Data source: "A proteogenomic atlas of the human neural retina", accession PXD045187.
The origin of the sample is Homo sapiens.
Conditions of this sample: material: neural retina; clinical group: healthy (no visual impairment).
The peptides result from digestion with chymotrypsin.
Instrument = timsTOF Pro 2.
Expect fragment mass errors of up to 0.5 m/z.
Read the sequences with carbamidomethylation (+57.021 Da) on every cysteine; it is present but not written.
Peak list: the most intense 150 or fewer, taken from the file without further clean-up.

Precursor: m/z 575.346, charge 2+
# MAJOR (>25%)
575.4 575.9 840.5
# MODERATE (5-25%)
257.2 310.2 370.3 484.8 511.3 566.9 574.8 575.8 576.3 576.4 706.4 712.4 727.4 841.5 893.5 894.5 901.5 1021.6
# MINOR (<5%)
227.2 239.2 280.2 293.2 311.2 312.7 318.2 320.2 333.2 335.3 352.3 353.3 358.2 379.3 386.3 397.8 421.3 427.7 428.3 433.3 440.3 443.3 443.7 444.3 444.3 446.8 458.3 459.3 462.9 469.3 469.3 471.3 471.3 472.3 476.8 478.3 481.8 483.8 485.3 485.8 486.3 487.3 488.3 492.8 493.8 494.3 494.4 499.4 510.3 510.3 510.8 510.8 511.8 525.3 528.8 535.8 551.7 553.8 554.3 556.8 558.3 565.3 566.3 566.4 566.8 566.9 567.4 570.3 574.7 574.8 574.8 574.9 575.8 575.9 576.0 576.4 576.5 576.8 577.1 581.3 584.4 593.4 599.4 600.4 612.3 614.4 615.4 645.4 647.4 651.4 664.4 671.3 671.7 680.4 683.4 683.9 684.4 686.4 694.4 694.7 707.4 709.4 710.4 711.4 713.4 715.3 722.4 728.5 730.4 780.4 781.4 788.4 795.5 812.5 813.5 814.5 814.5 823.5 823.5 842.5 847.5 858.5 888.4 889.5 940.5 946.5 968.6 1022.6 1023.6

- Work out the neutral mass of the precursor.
  Subtract 1.00728 from the m/z and multiply the result by 2: 1148.677 Da.

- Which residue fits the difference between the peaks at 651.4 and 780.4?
  Gap: 129.0 | Match: glutamate (E) | Residue mass: 129.0

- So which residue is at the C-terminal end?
  Y, that is, tyrosine.

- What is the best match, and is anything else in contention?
  KKIEDLIKY
Conf.: confident
Lower-ranked matches: none in contention

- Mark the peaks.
  239.2 (b2-H2O), 257.2 (b2), 293.2 (y2-NH3), 310.2 (y2), 352.3 (b3-H2O), 353.3 (b3-NH3), 370.3 (b3), 484.8 (b8++), 499.4 (b4), 511.3 (y8++), 614.4 (b5), 615.4 (b5 M+1), 651.4 (y5), 709.4 (b6-H2O), 710.4 (b6-NH3), 727.4 (b6), 728.5 (b6 M+1), 780.4 (y6), 781.4 (y6 M+1), 812.5 (a7), 823.5 (b7-NH3), 840.5 (b7), 841.5 (b7 M+1), 893.5 (y7), 894.5 (y7 M+1), 968.6 (b8), 1021.6 (y8), 1022.6 (y8 M+1)

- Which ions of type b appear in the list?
  b2, b3, b4, b5, b6, b7 and b8.

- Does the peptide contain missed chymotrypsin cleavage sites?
  n = 1; after L6.

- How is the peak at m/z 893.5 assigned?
  m/z 893.5 is y7: the last 7 residues (IEDLIKY), charge 1+.